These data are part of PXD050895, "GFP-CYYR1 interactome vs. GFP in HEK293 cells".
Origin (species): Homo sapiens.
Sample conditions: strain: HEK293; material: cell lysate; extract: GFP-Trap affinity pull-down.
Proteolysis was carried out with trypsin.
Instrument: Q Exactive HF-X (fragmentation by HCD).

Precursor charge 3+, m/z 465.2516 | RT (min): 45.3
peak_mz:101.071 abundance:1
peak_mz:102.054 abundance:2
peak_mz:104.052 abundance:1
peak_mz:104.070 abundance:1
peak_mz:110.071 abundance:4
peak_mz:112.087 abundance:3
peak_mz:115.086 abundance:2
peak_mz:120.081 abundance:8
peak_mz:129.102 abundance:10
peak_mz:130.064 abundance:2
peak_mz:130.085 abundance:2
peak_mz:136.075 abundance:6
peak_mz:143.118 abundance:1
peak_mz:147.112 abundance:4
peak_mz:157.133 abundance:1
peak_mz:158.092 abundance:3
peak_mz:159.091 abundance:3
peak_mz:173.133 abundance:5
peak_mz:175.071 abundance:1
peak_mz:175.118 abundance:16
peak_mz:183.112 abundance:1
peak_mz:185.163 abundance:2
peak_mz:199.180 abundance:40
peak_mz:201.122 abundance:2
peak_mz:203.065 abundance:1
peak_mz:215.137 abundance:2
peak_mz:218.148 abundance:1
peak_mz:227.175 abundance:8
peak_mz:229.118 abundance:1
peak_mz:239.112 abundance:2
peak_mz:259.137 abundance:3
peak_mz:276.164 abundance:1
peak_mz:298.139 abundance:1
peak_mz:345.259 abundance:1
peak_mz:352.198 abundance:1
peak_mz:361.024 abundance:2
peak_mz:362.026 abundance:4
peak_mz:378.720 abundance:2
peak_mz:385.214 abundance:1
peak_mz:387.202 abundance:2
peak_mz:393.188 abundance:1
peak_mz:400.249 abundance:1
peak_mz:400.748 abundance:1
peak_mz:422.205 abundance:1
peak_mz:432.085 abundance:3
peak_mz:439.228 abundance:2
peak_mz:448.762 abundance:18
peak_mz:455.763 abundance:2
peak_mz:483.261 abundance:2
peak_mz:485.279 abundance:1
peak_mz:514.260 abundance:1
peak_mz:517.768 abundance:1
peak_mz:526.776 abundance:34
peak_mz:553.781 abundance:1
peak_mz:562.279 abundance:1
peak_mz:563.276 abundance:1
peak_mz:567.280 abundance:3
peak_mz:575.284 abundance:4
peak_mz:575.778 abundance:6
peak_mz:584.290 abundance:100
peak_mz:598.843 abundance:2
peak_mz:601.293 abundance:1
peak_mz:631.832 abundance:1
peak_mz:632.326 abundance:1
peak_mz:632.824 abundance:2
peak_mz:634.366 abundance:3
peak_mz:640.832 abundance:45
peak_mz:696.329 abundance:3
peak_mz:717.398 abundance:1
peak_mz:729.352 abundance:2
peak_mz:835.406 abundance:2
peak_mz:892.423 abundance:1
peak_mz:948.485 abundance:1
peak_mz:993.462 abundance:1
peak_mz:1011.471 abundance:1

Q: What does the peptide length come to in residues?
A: Residues: 11.

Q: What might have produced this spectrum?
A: LLDSLREQYTR
Confidence in the match: 99%
Next best: -

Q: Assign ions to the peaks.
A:
Imm-Q: 101.071
Imm-E: 102.054
Imm-R-NH3: 112.087
Imm-Y: 136.075
y1-NH3: 158.092
internal-DS-CO: 175.071
y1: 175.118
internal-SL-H2O: 183.112
a2: 199.180
internal-SL: 201.122
internal-DS: 203.065
b2: 227.175
internal-LD: 229.118
y2-NH3: 259.137
y2: 276.164
y3-NH3: 422.205
y3: 439.228
y7++: 483.261
y8-H2O++: 517.768
y8++: 526.776
y9-H2O++: 575.284
y9-NH3++: 575.778
y9++: 584.290
y10-H2O++: 631.832
y10++: 640.832
y5: 696.329
y6-NH3: 835.406
y7-NH3: 948.485